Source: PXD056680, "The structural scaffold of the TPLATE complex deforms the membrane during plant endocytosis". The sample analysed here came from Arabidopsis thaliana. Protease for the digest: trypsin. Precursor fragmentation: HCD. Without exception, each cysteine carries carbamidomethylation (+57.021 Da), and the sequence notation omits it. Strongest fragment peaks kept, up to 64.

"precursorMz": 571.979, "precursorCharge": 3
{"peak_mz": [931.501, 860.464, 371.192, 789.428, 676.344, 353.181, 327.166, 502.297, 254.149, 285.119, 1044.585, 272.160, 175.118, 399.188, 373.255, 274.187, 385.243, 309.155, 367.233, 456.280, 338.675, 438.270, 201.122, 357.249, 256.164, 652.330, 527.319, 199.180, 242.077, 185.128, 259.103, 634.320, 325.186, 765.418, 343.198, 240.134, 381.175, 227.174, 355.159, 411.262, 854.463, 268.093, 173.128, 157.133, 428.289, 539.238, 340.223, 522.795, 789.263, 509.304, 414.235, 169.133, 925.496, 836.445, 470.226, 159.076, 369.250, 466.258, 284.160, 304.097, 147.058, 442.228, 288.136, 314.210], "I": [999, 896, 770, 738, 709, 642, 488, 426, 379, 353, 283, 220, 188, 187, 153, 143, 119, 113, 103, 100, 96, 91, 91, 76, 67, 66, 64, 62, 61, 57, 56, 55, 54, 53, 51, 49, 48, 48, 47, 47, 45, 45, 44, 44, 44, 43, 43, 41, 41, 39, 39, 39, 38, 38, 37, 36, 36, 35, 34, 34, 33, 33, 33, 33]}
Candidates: no peptide assigned
Precursor neutral mass: 1712.915 Da